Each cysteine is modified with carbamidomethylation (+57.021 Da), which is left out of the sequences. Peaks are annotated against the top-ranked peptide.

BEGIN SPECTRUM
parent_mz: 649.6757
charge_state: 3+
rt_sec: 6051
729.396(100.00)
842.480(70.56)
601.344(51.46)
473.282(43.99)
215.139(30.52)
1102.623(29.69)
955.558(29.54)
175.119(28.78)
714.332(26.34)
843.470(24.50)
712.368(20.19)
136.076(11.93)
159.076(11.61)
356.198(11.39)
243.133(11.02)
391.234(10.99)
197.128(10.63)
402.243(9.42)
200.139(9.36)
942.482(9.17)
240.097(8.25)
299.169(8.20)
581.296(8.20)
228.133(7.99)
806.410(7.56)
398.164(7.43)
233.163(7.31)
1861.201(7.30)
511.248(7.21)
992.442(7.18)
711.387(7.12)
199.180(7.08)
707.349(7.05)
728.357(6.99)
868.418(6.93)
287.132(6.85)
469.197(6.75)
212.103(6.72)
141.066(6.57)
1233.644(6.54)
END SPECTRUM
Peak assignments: y1 175.119, y3 402.243, y4 473.282, y5 601.344, y6 729.396, y7 842.480, y8 955.558, y9 1102.623, b7 714.332, b9 992.442, y6-NH3 712.368, b4-H2O 398.164, b5-H2O 469.197, a2 159.076, a3 287.132, internal-NI-CO 200.139, internal-NI 228.133, internal-ANI 299.169
Candidate sequences:
1. DAQTANIMFLIQQANLR (99%)
Mods: none
Molecular formula: C84H139N25O26S
Error: +0.5 ppm
Share of listed intensity explained: 68%
Measured neutral mass: 1946.005 Da

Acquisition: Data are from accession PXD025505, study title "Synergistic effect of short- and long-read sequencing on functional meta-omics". The sample: organism: human gut metagenome; material: feces; clinical group: healthy; extract: protein fraction from sequential DNA/RNA/protein extraction, in-gel tryptic digest. Digested with trypsin. Measured on Q Exactive HF.